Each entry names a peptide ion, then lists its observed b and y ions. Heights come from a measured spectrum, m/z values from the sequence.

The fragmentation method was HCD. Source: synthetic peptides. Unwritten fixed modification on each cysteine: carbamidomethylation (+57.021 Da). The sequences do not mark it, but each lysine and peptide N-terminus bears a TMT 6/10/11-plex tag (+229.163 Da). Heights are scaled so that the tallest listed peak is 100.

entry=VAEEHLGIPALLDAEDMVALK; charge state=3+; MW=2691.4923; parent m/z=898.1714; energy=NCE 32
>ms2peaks
329.239 / 2.0 b1
376.276 / 30.0 y1
398.214 / 31.0 b5(2+)
400.276 / 1.0 b2
454.756 / 15.0 b6(2+)
483.266 / 100.0 b7(2+)
489.360 / 24.0 y2
529.318 / 5.0 b3
539.808 / 58.0 b8(2+)
560.397 / 50.0 y3
588.335 / 6.0 b9(2+)
623.853 / 30.0 b10(2+)
658.361 / 11.0 b4
659.465 / 26.0 y4
680.395 / 28.0 b11(2+)
736.937 / 17.0 b12(2+)
790.506 / 18.0 y5
794.451 / 28.0 b13(2+)
795.420 / 17.0 b5
807.952 / 12.0 y13(2+)
829.969 / 13.0 b14(2+)
894.491 / 11.0 b15(2+)
905.533 / 23.0 y6
908.504 / 11.0 b6
952.004 / 45.0 b16(2+)
965.525 / 23.0 b7
1017.524 / 17.0 b17(2+)
1034.575 / 18.0 y7
1067.059 / 9.0 b18(2+)
1078.609 / 53.0 b8
1102.577 / 6.0 b19(2+)
1105.612 / 17.0 y8
1159.119 / 1.0 b20(2+)
1220.639 / 26.0 y9
1246.699 / 2.0 b10
1333.724 / 17.0 y10
1446.807 / 6.0 y11
1517.845 / 3.0 y12
1614.897 / 21.0 y13
1785.003 / 1.0 y15
//

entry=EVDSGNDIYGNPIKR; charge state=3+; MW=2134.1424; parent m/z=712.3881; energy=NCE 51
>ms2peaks
175.119 / 55.0 y1
359.213 / 100.0 b1
371.760 / 6.0 y4(2+)
457.293 / 4.0 y6(2+)
458.281 / 35.0 b2
532.377 / 5.0 y2
538.824 / 2.0 y7(2+)
573.308 / 100.0 b3
660.340 / 25.0 b4
717.362 / 29.0 b5
742.514 / 8.0 y4
831.405 / 15.0 b6
856.557 / 2.0 y5
913.578 / 6.0 y6
946.432 / 56.0 b7
1076.641 / 6.0 y7
1189.725 / 2.0 y8
//

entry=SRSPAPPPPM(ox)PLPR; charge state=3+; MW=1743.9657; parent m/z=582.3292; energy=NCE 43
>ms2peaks
175.119 / 13.0 y1
237.155 / 18.0 b2(2+)
272.172 / 12.0 y2
280.671 / 17.0 b3(2+)
317.202 / 2.0 b1
329.198 / 4.0 b4(2+)
363.702 / 3.0 y6(2+)
364.716 / 56.0 b5(2+)
412.228 / 7.0 y7(2+)
413.243 / 100.0 b6(2+)
460.755 / 3.0 y8(2+)
461.769 / 67.0 b7(2+)
473.303 / 4.0 b2
482.309 / 24.0 y4
509.281 / 3.0 y9(2+)
510.295 / 25.0 b8(2+)
558.822 / 7.0 b9(2+)
560.335 / 2.0 b3
593.326 / 2.0 y11(2+)
632.339 / 5.0 b10(2+)
657.388 / 5.0 b4
726.397 / 6.0 y6
728.425 / 28.0 b5
823.449 / 6.0 y7
825.478 / 2.0 b6
920.502 / 3.0 y8
922.531 / 2.0 b7
//

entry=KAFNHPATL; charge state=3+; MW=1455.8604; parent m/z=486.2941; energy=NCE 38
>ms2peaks
132.102 / 2.0 y1
233.150 / 11.0 y2
294.218 / 1.0 b1(2+)
304.187 / 1.0 y3
329.736 / 2.0 b2(2+)
401.239 / 5.0 y4
403.270 / 11.0 b3(2+)
460.292 / 96.0 b4(2+)
528.821 / 100.0 b5(2+)
577.348 / 1.0 b6(2+)
587.428 / 2.0 b1
612.866 / 1.0 b7(2+)
658.465 / 1.0 b2
805.534 / 2.0 b3
919.577 / 15.0 b4
//

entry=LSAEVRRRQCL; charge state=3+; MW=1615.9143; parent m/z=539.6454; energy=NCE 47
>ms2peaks
132.102 / 13.0 y1
292.133 / 18.0 y2
343.254 / 42.0 b1
430.286 / 67.0 b2
443.271 / 27.0 b6(2+)
494.285 / 12.0 y7(2+)
501.323 / 73.0 b3
521.322 / 9.0 b7(2+)
576.292 / 23.0 y4
630.366 / 100.0 b4
637.841 / 9.0 y10(2+)
732.393 / 12.0 y5
//

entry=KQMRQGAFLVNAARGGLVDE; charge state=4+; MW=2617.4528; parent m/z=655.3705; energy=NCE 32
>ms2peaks
148.060 / 52.2 y1
263.087 / 88.4 y2
294.218 / 4.3 b1(2+)
334.881 / 2.9 b4(3+)
362.156 / 1.4 y3
420.253 / 5.8 b7(3+)
469.276 / 36.2 b8(3+)
501.818 / 4.3 b4(2+)
506.971 / 71.0 b9(3+)
532.261 / 1.4 y5
539.994 / 42.0 b10(3+)
565.847 / 1.4 b5(2+)
578.008 / 36.2 b11(3+)
587.428 / 1.4 b1
594.358 / 4.3 b6(2+)
601.687 / 10.1 b12(3+)
625.366 / 5.8 b13(3+)
629.876 / 13.0 b7(2+)
677.400 / 7.2 b14(3+)
696.407 / 2.9 b15(3+)
703.411 / 59.4 b8(2+)
715.414 / 23.2 b16(3+)
745.384 / 2.9 y7
753.109 / 100.0 b17(3+)
759.953 / 58.0 b9(2+)
786.132 / 63.8 b18(3+)
809.487 / 15.9 b10(2+)
816.421 / 13.0 y8
824.474 / 58.0 b19(3+)
866.508 / 5.8 b11(2+)
887.458 / 10.1 y9
1001.501 / 27.5 y10
1072.617 / 1.4 b16(2+)
1100.569 / 8.7 y11
1129.159 / 2.9 b17(2+)
//

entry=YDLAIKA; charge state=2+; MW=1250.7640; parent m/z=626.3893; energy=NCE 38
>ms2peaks
393.234 / 25.0 b1
447.313 / 39.0 y2
508.260 / 100.0 b2
560.397 / 26.0 y3
581.865 / 28.0 b6(2+)
621.345 / 27.0 b3
631.434 / 32.0 y4
692.382 / 50.0 b4
744.518 / 43.0 y5
805.466 / 28.0 b5
859.545 / 19.0 y6
//

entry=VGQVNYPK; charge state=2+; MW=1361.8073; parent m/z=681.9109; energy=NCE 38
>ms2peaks
329.239 / 32.5 b1
376.276 / 17.5 y1
386.260 / 15.0 b2
473.328 / 100.0 y2
514.319 / 40.0 b3
613.387 / 20.0 b4
636.392 / 17.5 y3
727.430 / 37.5 b5
750.435 / 20.0 y4
849.503 / 10.0 y5
890.493 / 22.5 b6
977.562 / 2.5 y6
1034.583 / 17.5 y7
//

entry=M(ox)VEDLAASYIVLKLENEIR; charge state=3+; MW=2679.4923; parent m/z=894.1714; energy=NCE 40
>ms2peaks
175.119 / 75.0 y1
288.203 / 100.0 y2
377.206 / 22.0 b1
476.274 / 8.0 b2
531.289 / 46.0 y4
565.840 / 10.0 y7(2+)
605.317 / 7.0 b3
622.382 / 13.0 y8(2+)
660.331 / 20.0 y5
671.916 / 21.0 y9(2+)
720.344 / 48.0 b4
728.458 / 11.0 y10(2+)
773.415 / 46.0 y6
809.990 / 11.0 y11(2+)
833.428 / 27.0 b5
853.506 / 13.0 y12(2+)
889.025 / 9.0 y13(2+)
904.465 / 18.0 b6
924.543 / 12.0 y14(2+)
975.502 / 9.0 b7
981.085 / 21.0 y15(2+)
1038.599 / 6.0 y16(2+)
1062.534 / 13.0 b8
1130.673 / 45.0 y7
1152.654 / 12.0 y18(2+)
1243.757 / 57.0 y8
1342.826 / 50.0 y9
1455.910 / 18.0 y10
1618.973 / 13.0 y11
1777.042 / 11.0 y13
//

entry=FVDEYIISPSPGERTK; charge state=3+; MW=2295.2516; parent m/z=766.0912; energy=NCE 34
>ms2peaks
317.216 / 33.3 y3(2+)
376.276 / 33.3 y1
377.239 / 100.0 b1
458.774 / 33.3 y6(2+)
476.307 / 33.3 b2
550.817 / 66.7 y8(2+)
591.334 / 100.0 b3
594.333 / 66.7 y9(2+)
720.377 / 100.0 b4
853.470 / 33.3 y13(2+)
883.440 / 100.0 b5
996.524 / 66.7 b6
1100.626 / 33.3 y8
//

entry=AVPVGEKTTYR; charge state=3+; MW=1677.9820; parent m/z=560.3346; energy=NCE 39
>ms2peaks
175.119 / 48.0 y1
301.207 / 62.0 b1
338.182 / 6.0 y2
400.276 / 100.0 b2
439.230 / 4.0 y3
449.271 / 15.0 y5(2+)
497.328 / 2.0 b3
513.793 / 2.0 y6(2+)
540.278 / 3.0 y4
542.303 / 4.0 y7(2+)
570.363 / 16.0 b7(2+)
591.838 / 2.0 y8(2+)
596.397 / 8.0 b4
620.887 / 7.0 b8(2+)
640.364 / 61.0 y9(2+)
653.418 / 5.0 b5
671.411 / 11.0 b9(2+)
689.898 / 13.0 y10(2+)
752.942 / 11.0 b10(2+)
782.461 / 5.0 b6
897.536 / 2.0 y5
1083.600 / 4.0 y7
1279.721 / 5.0 y9
//

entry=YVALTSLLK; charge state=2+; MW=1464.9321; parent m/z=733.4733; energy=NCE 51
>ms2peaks
376.276 / 24.0 y1
393.234 / 100.0 b1
489.360 / 10.0 y2
492.302 / 58.0 b2
563.339 / 50.0 b3
602.444 / 4.0 y3
676.423 / 16.0 b4
689.476 / 3.0 y4
777.471 / 5.0 b5
790.524 / 2.0 y5
864.503 / 2.0 b6
//